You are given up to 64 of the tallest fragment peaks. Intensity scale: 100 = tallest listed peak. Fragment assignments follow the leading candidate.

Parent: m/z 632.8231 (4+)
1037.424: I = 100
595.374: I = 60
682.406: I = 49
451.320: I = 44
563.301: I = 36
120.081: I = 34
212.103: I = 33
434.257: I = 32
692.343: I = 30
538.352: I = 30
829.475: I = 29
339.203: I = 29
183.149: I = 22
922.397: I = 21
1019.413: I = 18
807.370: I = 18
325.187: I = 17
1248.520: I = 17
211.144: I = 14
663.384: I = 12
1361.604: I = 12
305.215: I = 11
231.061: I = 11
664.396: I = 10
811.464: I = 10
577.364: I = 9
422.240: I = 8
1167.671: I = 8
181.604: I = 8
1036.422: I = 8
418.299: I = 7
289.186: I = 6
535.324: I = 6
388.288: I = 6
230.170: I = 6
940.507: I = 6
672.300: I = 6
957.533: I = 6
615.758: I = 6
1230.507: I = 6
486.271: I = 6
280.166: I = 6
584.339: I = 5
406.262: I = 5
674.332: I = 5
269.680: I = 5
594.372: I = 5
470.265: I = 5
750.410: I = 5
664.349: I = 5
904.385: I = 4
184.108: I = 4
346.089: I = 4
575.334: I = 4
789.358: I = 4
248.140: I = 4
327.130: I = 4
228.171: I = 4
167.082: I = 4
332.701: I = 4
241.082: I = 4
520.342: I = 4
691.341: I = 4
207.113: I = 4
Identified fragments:
mz,ion
120.08,imm(F)
183.15,internal LP-CO
184.11,internal PN-CO
211.14,internal LP
212.10,internal PN
231.06,internal DD
269.68,y2++
289.19,y3-H2O++
305.22,intact tag
325.19,internal PNL
327.13,internal DPN
332.70,y4-H2O++
339.20,internal PIQ
346.09,internal DDD
406.26,a1
422.24,internal PNLP
434.26,b1
451.32,y1
470.27,y6-H2O++
486.27,internal PIQF
520.34,y2-H2O
535.32,internal PNLPI
538.35,y2
563.30,b2
575.33,y8-H2O++
577.36,y3-H2O
584.34,y8++
595.37,y3
663.38,internal PNLPIQ
664.35,a3
664.40,y4-H2O
674.33,b3-H2O
682.41,y4
692.34,b3
789.36,b4-H2O
807.37,b4
811.46,y5-H2O
829.48,y5
904.39,b5-H2O
922.40,b5
940.51,y6-NH3
957.53,y6
1019.41,b6-H2O
1037.42,b6
1167.67,y8
1230.51,b8-H2O
1248.52,b8
1361.60,b9
Match: (tmtpro)-EEEDDDPNLPIQFSGSK(tmtpro)
Estimated confidence: very strong
Modifications: a TMTpro tag on the N-terminus and a TMTpro tag on K17
Calculated monoisotopic mass: 2527.2575 Da
Mass error: +2.3 ppm
Matched intensity: 91%
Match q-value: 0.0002
Taxon: Mus musculus
Observed mass: 2527.263 Da
Residues whose order the peaks leave open: P7-N8, P10-I11

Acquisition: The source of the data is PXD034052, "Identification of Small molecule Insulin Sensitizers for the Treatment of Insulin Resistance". The sample was taken from Mus musculus. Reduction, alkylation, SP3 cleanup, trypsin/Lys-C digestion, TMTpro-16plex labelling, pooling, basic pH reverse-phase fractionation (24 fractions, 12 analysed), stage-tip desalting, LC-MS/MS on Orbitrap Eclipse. Sample details: multiplex: pooled TMTpro-16plex channels of mixed experimental conditions. Protein digestion was performed with trypsin. The measurements used Orbitrap Eclipse as the mass spectrometer and HCD for fragmentation.